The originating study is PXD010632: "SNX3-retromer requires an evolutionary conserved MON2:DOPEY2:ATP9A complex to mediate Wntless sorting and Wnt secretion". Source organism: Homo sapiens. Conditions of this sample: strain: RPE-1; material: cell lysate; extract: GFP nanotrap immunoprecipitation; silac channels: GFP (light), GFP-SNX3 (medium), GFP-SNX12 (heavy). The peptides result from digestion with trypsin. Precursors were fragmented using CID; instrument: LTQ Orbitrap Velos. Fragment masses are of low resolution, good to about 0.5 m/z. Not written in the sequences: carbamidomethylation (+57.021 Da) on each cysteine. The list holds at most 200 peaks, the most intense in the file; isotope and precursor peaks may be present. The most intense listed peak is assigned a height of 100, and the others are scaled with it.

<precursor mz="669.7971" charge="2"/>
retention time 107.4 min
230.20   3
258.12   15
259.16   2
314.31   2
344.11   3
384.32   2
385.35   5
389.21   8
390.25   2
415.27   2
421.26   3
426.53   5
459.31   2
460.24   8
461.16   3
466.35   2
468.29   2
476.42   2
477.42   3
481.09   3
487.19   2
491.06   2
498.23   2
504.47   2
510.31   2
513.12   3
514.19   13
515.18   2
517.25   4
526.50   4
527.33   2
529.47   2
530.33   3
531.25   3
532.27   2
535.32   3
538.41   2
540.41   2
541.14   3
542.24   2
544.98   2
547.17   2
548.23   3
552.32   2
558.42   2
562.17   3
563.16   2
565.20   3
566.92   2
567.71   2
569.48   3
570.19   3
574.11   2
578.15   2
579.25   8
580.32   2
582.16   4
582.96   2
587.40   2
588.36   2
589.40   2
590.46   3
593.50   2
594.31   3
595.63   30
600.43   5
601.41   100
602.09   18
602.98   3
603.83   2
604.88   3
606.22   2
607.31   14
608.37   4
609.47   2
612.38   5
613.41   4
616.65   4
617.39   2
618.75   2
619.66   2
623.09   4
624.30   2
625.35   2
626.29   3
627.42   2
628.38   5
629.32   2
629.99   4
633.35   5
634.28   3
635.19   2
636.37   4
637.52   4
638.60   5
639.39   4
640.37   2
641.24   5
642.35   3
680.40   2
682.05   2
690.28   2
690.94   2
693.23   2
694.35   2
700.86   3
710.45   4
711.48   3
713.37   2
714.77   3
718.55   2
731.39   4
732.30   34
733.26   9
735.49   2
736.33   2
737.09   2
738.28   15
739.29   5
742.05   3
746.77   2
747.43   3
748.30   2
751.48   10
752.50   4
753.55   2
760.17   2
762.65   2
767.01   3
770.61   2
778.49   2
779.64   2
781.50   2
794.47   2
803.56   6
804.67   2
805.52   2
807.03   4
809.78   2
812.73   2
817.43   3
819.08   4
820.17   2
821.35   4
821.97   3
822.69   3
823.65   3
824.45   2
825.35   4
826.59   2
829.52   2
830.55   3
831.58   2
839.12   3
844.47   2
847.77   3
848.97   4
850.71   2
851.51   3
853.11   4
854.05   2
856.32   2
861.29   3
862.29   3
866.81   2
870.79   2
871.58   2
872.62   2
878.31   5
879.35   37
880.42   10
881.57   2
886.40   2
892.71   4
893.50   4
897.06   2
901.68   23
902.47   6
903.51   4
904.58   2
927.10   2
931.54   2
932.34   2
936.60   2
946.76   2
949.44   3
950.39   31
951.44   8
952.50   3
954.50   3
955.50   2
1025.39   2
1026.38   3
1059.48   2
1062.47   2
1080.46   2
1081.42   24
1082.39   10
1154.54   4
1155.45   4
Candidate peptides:
#1 AWMAFMSEAER[+10.0083]	99%
Precursor error: +1.8 ppm | Explained intensity: 40% | Bond coverage: 7 of 10 | Neutral mass: 1337.580 Da | Residues the ladder does not order: A1-W2, E8-A9, E10-R11
Fragment assignments: [(514.19, "y4"), (601.41, "y5"), (732.30, "y6"), (879.35, "y7"), (950.39, "y8"), (1081.42, "y9"), (258.12, "b2"), (389.21, "b3"), (460.24, "b4"), (607.31, "b5"), (738.28, "b6"), (825.35, "b7"), (1025.39, "b9"), (579.25, "a5"), (390.25, "b3 iso1"), (461.16, "b4 iso1"), (515.18, "y4 iso1"), (608.37, "b5 iso1"), (733.26, "y6 iso1"), (739.29, "b6 iso1"), (880.42, "y7 iso1"), (951.44, "y8 iso1"), (1082.39, "y9 iso1")]